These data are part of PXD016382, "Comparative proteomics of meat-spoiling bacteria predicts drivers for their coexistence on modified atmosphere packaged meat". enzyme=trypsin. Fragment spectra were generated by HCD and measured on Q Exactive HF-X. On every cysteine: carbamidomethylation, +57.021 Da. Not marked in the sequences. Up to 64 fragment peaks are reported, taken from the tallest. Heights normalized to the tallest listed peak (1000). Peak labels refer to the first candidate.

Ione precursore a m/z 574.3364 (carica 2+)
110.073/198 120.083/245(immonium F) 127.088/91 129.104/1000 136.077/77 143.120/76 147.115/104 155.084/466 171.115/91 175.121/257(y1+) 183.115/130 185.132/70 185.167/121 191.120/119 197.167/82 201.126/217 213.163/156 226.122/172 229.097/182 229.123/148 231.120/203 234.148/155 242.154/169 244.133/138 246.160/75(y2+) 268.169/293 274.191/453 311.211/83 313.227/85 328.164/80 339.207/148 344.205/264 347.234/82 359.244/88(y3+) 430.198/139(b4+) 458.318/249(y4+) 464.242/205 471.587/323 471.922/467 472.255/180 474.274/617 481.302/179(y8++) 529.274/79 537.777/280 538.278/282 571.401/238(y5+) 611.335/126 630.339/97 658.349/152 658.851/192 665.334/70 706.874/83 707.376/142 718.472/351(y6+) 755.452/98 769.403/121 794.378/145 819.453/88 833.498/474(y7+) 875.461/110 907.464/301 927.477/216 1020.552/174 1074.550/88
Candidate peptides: {"ADKDFIVIAR": "99%"}
Modifications: none
Molecular formula: C52H86N14O15
Intensity explained: 18%
Cleavages seen: 8 of 9
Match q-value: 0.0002
Protein: Ribonuclease P protein component (rnpA, A0AAW9JYP3)
Taxon: Carnobacterium maltaromaticum
Measured neutral mass: 1146.658 Da
Order not shown by the fragments: A1-D2
Apparently also in the isolation window: KLIEEFDVR/2 at m/z 574.83, with y2+ 274.191, y5+ 665.334, y6+ 794.378, b7+ 875.461, y7+ 907.464, y8+ 1020.552